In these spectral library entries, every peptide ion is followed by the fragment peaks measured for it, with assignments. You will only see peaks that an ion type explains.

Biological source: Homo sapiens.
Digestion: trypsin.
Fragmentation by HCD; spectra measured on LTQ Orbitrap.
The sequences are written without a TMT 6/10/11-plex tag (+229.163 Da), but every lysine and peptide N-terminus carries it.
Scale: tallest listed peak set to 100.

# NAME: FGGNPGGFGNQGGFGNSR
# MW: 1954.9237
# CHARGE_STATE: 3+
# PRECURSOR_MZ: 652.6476
Peak m/z	I(rel) (%)	Ion
120.0808	100	imm. F
605.3245	95	b(4)
694.3270	37	y(7)
816.4201	34	b(7)
577.3298	26	a(4)
230.1703	24	tag ion
433.2155	17	y(4)
491.2814	17	b(3)
759.3987	16	b(6)
175.1190	14	y(1)
993.4500	13	y(10)
637.3055	13	y(6)
177.1023	11	internal GF-CO
212.1030	11	internal NP
805.3599	8	y(8)-NH3
788.4252	8	a(7)
822.3847	8	y(8)
155.0815	7	internal PG
976.4229	7	y(10)-NH3
580.2842	7	y(5)
377.2388	7	b(1)
205.0972	7	internal GF
434.2598	6	b(2)
158.0924	6	y(1)-NH3
416.1900	5	y(4)-NH3
935.4942	5	a(8)
172.0716	5	internal GN
262.1510	5	y(2)
359.1682	5	y(3)-NH3
349.2439	4	a(1)
112.0869	4	imm. R-NH3
245.1245	4	y(2)-NH3
963.4877	4	b(8)
319.1398	4	internal FGN
702.3775	4	b(5)
402.6913	3	y(8)-H2O^2+
1197.5404	3	y(12)
799.3954	3	b(7)-NH3
376.1938	3	y(3)
677.3005	3	y(7)-NH3
919.3967	3	y(9)-NH3
742.3720	2	b(6)-NH3
243.1089	2	internal NQ
731.4056	2	a(6)
//
Probability: 0.99